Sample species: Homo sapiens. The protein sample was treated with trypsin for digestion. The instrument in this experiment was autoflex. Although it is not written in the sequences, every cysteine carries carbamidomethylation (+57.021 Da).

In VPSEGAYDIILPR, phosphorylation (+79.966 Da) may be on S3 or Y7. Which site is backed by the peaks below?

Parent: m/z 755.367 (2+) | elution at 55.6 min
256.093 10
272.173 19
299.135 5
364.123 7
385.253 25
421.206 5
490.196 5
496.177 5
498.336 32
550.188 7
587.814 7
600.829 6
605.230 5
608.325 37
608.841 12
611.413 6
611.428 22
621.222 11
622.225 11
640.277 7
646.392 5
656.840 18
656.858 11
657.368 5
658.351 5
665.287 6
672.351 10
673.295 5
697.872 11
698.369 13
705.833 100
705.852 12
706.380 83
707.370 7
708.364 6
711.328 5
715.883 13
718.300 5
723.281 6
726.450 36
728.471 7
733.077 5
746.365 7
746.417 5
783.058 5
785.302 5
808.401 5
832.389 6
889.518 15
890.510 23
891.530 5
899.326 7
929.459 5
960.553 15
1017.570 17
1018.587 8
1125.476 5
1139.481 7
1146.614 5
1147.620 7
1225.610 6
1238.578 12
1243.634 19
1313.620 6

S3, not Y7, is consistent with y(7) at 889.518, y(8) at 960.553 and y(9) at 1017.570. S3 carries the modification: VPS[Phospho]EGAYDIILPR.

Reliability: 0.99
Assigned peaks:
y(2)	272.173
b(3)	364.123
y(3)	385.253
y(4)	498.336
b(5)	550.188
y(11)-H3PO4^2	608.325
y(5)	611.428
b(6)	621.222
y(12)-H3PO4^2	656.840
y(12)^2	705.833
parent-H3PO4^2	706.380
y(6)	726.450
parent-H2O^2	746.365
y(7)	889.518
b(8)	899.326
y(8)	960.553
y(9)	1017.570
b(10)	1125.476
y(10)	1146.614
b(11)	1238.578
y(11)	1313.620